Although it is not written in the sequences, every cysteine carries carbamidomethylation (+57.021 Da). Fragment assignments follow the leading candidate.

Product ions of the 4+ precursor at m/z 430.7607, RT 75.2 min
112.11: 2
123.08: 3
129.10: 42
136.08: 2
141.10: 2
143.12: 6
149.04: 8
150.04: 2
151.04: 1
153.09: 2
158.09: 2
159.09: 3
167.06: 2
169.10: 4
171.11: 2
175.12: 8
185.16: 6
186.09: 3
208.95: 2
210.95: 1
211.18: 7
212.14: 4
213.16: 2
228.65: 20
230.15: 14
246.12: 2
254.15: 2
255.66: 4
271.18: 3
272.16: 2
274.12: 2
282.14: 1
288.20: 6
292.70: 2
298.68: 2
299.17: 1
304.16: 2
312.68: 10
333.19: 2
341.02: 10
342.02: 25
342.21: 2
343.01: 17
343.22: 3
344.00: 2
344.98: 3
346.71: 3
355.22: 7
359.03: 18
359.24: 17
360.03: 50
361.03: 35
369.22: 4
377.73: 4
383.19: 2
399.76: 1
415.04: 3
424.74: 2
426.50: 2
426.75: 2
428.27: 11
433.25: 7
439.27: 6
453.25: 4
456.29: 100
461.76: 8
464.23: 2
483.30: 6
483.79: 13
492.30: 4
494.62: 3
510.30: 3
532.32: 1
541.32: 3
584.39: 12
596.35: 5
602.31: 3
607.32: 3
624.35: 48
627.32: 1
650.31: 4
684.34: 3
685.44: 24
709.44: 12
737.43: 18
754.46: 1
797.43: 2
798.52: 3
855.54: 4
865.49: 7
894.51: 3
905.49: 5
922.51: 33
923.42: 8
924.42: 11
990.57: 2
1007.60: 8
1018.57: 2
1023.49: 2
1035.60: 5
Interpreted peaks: 175.12 = y_1, 288.20 = y_2, 359.24 = y_3, 456.29 = y_4, 228.65 = y_4++, 584.39 = y_5, 292.70 = y_5++, 685.44 = y_6, 343.22 = y_6++, 798.52 = y_7, 399.76 = y_7++, 855.54 = y_8, 428.27 = y_8++, 492.30 = y_9++, 494.62 = y_13+++, 532.32 = y_14+++, 510.30 = b_4, 255.66 = b_4++, 624.35 = b_5, 312.68 = b_5++, 737.43 = b_6, 369.22 = b_6++, 865.49 = b_7, 433.25 = b_7++, 922.51 = b_8, 461.76 = b_8++, 1035.60 = b_9, 158.09 = y_1-NH3, 271.18 = y_2-NH3, 342.21 = y_3-NH3, 439.27 = y_4-NH3, 483.30 = y_9-H2O++, 483.79 = y_9-NH3++, 607.32 = b_5-NH3, 304.16 = b_5-NH3++, 424.74 = b_7-NH3++, 905.49 = b_8-NH3, 453.25 = b_8-NH3++, 1018.57 = b_9-NH3, 211.18 = a_2, 596.35 = a_5, 709.44 = a_6, 894.51 = a_8, 1007.60 = a_9, 426.50 = p-NH3++++, 141.10 = PA-CO internal, 143.12 = GI-CO internal, 169.10 = PA internal, 171.11 = GI internal, 186.09 = QG internal, 212.14 = TK-H2O internal, 230.15 = TK internal, 254.15 = GIT-H2O internal, 272.16 = GIT internal, 299.17 = IQG internal, 426.75 = p-NH3++++ isotope
Candidate: (+26)-VLRDNIQGITKPAIR (moderate)
Measured neutral mass: 1719.014 Da

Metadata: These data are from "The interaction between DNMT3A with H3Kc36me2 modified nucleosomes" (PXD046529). The sample is from Homo sapiens. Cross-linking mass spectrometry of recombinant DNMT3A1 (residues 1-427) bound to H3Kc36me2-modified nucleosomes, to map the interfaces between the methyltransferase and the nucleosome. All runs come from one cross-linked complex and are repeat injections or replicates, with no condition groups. Sample conditions: material: recombinant DNMT3A1 (1-427) in complex with H3Kc36me2 nucleosomes; treatment: EDC/sulfo-NHS cross-linking; extract: gel bands above DNMT3A1 1-427, tryptic digest. Enzyme: trypsin. Source instrument: Orbitrap Fusion Lumos.